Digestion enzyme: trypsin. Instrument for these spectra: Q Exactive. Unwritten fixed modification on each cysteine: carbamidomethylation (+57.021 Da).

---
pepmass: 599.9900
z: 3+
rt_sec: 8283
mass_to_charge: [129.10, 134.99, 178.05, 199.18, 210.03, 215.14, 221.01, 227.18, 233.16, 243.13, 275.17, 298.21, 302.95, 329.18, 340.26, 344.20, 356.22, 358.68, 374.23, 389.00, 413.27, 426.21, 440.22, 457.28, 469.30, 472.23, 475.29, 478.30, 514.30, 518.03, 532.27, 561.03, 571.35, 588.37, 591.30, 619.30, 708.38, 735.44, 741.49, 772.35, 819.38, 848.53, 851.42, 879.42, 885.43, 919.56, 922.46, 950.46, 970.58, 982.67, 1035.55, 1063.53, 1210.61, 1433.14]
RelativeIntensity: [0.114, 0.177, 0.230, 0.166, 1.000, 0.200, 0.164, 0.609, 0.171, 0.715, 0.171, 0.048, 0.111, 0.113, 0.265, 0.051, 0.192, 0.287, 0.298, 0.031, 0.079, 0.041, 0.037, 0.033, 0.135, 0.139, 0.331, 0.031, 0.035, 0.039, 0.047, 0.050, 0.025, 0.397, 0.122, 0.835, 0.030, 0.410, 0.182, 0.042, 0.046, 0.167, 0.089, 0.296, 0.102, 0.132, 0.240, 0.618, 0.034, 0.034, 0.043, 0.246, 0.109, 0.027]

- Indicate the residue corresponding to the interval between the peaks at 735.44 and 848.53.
  The gap comes to 113.09. The residue that fits is leucine or isoleucine (L/I), residue mass 113.08.

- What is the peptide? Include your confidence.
  RPSMFPYALFITVQK
ID confidence: 0.90

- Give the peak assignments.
  129.10 [y1-H2O], 215.14 [IT internal], 275.17 [y2], 329.18 [TVQ internal], 358.68 [b6²⁺], 440.22 [b7²⁺], 457.28 [y4-H2O], 472.23 [b4], 475.29 [y4], 532.27 [b9²⁺], 571.35 [y5-NH3], 588.37 [y5], 591.30 [a5], 619.30 [b5], 735.44 [y6], 848.53 [y7], 851.42 [a7], 879.42 [b7], 919.56 [y8], 922.46 [a8], 950.46 [b8], 1210.61 [b10]